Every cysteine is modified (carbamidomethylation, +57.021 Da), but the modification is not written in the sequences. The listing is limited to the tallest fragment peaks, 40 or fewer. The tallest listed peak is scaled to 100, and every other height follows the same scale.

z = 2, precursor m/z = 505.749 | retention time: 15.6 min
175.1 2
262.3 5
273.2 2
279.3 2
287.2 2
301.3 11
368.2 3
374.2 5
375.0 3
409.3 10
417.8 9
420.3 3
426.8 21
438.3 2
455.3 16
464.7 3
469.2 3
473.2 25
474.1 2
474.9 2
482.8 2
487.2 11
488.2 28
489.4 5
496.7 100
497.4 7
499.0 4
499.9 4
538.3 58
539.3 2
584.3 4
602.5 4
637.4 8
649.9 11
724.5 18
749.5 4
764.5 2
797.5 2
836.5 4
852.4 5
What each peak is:
ion	m/z
y(1)	175.1
y(2)	262.3
b(3)	287.2
b(4)	374.2
y(3)	409.3
y(7)-H2O^2	417.8
y(7)^2	426.8
b(5)-H2O	455.3
b(5)	473.2
b(5) isotope	474.1
precursor-H2O^2	496.7
y(4)	538.3
y(4) isotope	539.3
b(6)-H2O	584.3
b(6)	602.5
y(5)	637.4
y(6)	724.5
b(7)	749.5
b(8)	836.5
y(7)	852.4
Top hit: GTQSVEFSR (prob. 0.99)
Modifications: none
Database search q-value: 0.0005
Measured neutral mass: 1009.483 Da

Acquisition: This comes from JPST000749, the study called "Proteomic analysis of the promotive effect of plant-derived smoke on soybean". Conditions of this sample: organism: Glycine max (soybean). Digestion: trypsin. The measurements were made on LTQ Orbitrap. MS2 resolution: low (0.5 m/z tolerance).